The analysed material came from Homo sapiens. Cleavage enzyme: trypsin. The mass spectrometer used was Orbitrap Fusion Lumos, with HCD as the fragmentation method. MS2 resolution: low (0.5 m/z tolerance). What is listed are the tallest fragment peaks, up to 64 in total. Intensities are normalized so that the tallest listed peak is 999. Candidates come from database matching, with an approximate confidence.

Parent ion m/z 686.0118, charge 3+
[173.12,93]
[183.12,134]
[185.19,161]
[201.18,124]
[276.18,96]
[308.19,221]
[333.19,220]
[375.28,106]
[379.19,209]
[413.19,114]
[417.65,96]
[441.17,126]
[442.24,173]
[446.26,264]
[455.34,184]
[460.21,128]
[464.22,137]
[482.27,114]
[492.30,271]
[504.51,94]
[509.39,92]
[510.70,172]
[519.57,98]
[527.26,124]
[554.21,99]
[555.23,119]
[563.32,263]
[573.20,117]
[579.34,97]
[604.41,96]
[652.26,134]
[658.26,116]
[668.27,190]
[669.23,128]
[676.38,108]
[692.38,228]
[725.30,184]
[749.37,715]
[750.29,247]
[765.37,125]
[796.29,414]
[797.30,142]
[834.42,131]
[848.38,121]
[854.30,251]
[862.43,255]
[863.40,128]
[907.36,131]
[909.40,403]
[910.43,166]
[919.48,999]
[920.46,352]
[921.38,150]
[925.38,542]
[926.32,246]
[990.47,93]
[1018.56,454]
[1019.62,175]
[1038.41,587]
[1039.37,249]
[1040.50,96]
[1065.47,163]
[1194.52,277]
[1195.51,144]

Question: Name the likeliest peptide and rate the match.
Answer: VAHALAEGLGVIAC[Glutathione]IGEK
Confidence: fairly confident, 90%

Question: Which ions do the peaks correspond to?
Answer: b10 = 919.48; b8 = 749.37; y7 = 1038.41; y6 = 925.38; b11 = 1018.56; b10 13C = 920.46; y9 = 1194.52; b5 = 492.30; y4 = 446.26; b6 = 563.32; b9 or b15++ = 862.43; y5 = 854.30; y7 13C = 1039.37; b8 13C = 750.29; y6 13C = 926.32; b7 = 692.38; b3 = 308.19; y3 = 333.19; b4 = 379.19; b11 13C = 1019.62; y9 13C = 1195.51; y6-H2O = 907.36; b10++ = 460.21; b8++ = 375.28; y2 = 276.18